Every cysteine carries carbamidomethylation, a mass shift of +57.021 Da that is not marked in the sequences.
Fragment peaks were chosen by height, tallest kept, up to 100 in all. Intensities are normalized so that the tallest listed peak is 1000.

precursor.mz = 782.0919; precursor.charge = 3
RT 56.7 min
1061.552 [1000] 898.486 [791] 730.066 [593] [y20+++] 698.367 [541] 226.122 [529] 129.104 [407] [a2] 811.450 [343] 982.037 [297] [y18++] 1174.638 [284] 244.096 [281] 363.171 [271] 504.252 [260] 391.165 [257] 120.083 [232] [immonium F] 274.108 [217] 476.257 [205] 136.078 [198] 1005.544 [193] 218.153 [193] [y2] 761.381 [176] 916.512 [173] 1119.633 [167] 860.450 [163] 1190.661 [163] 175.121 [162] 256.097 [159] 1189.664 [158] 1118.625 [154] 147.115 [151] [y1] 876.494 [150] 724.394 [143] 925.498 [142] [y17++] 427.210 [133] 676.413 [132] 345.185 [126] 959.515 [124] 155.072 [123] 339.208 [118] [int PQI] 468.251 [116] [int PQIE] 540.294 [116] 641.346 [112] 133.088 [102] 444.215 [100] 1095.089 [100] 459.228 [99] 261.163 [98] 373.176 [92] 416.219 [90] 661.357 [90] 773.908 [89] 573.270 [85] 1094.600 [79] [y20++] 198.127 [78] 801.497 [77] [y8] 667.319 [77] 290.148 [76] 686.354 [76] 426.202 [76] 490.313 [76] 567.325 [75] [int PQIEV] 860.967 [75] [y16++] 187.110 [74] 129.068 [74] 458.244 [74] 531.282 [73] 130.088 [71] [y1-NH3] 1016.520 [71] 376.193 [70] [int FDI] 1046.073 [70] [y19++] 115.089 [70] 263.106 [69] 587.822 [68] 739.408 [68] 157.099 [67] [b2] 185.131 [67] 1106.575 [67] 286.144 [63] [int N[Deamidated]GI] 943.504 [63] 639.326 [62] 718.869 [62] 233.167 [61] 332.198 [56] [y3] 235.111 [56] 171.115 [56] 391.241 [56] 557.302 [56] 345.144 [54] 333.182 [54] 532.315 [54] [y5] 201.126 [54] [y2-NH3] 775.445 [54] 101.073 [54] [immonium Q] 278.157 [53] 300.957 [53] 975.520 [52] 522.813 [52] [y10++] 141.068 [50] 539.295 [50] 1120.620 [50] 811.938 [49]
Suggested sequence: GVPQIEVSFDIDKN[Deamidated]GIVTVNAK
Confidence: 0.98
Modifications: deamidation on N14 | Molecular formula: C104H170N26O35 | Monoisotopic mass: 2343.2322 Da | Precursor error: +9.2 ppm | Intensity explained: 22% | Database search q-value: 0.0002 | Protein's organism: Brochothrix thermosphacta | Neutral mass: 2343.254 Da

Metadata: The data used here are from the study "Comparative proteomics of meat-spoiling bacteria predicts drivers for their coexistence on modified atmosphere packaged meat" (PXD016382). Sample conditions: material: bacterial cells; medium: meat simulation medium; time: exponential growth phase. Proteins were digested with trypsin. Mass spectrometer: Q Exactive HF-X. Fragmentation method: HCD.